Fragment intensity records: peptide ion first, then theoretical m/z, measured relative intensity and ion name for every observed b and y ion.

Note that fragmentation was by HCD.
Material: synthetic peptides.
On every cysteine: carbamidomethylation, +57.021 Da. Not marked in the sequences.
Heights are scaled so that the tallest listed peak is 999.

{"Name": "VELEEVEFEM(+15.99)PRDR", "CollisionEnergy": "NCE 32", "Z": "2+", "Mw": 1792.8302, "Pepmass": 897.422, "peaks": {"175.119": [869, "y1"],"229.118": [999, "b2"],"290.146": [174, "y2"],"342.202": [304, "b3"],"471.245": [261, "b4"],"483.727": [130, "y7 2+"],"543.300": [217, "y4"],"548.248": [43, "y8 2+"],"597.782": [174, "y9 2+"],"600.288": [391, "b5"],"662.304": [174, "y10 2+"],"690.335": [87, "y5"],"699.356": [174, "b6"],"783.367": [348, "y12 2+"],"828.399": [174, "b7"],"847.888": [87, "y13 2+"],"975.467": [87, "b8"],"1095.489": [43, "y8"],"1104.510": [43, "b9"],"1619.726": [87, "b13"]}}

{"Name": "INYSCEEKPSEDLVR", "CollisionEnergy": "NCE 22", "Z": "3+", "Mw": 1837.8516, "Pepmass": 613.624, "peaks": {"228.134": [220, "b2"],"387.271": [10, "y3"],"391.198": [40, "b3"],"408.217": [60, "y7 2+"],"472.264": [30, "y8 2+"],"502.298": [10, "y4"],"536.785": [20, "y9 2+"],"601.307": [40, "y10 2+"],"681.322": [130, "y11 2+"],"718.373": [10, "y6"],"724.838": [310, "y12 2+"],"783.343": [10, "b13 2+"],"806.370": [999, "y13 2+"],"815.426": [70, "y7"],"863.391": [490, "y14 2+"],"896.345": [10, "b7"]}}

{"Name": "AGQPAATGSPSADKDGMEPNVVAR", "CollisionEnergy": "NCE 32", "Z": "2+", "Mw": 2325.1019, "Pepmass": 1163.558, "peaks": {"129.066": [44, "b2"],"175.119": [133, "y1"],"246.156": [89, "y2"],"257.124": [222, "b3"],"345.224": [111, "y3"],"354.177": [67, "b4"],"425.214": [133, "b5"],"444.293": [22, "y4"],"496.251": [155, "b6"],"597.299": [111, "b7"],"654.321": [44, "b8"],"655.389": [599, "y6"],"741.353": [111, "b9"],"784.431": [133, "y7"],"793.386": [178, "y15 2+"],"836.902": [89, "y16 2+"],"865.412": [89, "y17 2+"],"915.472": [22, "y8"],"915.936": [155, "y18 2+"],"951.455": [178, "y19 2+"],"972.493": [555, "y9"],"986.973": [22, "y20 2+"],"1035.500": [999, "y21 2+"],"1087.520": [178, "y10"],"1099.529": [289, "y22 2+"],"1111.501": [22, "b13"],"1128.040": [22, "y23 2+"],"1215.615": [311, "y11"],"1330.642": [111, "y12"],"1354.623": [89, "b15"],"1401.679": [44, "y13"],"1488.711": [44, "y14"],"1585.764": [511, "y15"],"1671.728": [67, "b18"],"1672.796": [133, "y16"],"1729.817": [200, "y17"],"1830.865": [155, "y18"],"1901.902": [67, "y19"],"1972.939": [22, "y20"]}}

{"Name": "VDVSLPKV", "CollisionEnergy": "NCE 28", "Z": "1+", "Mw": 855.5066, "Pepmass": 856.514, "peaks": {"215.103": [30, "b2"],"246.181": [60, "y2"],"314.171": [40, "b3"],"343.234": [999, "y3"],"401.203": [90, "b4"],"456.318": [70, "y4"],"514.287": [60, "b5"],"543.350": [60, "y5"],"642.419": [170, "y6"],"739.435": [10, "b7"],"757.445": [30, "y7"]}}

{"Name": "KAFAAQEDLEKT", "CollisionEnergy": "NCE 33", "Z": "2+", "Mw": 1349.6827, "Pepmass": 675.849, "peaks": {"120.066": [150, "y1"],"200.139": [300, "b2"],"248.160": [999, "y2"],"347.208": [250, "b3"],"377.203": [150, "y3"],"418.245": [250, "b4"],"431.209": [50, "b8 2+"],"489.282": [250, "b5"],"490.287": [200, "y4"],"605.314": [100, "y5"],"617.341": [150, "b6"],"734.357": [150, "y6"],"746.383": [150, "b7"],"861.410": [500, "b8"],"862.415": [250, "y7"],"933.452": [200, "y8"],"974.494": [250, "b9"],"1004.490": [200, "y9"],"1103.537": [400, "b10"],"1151.558": [250, "y10"],"1222.595": [150, "y11"]}}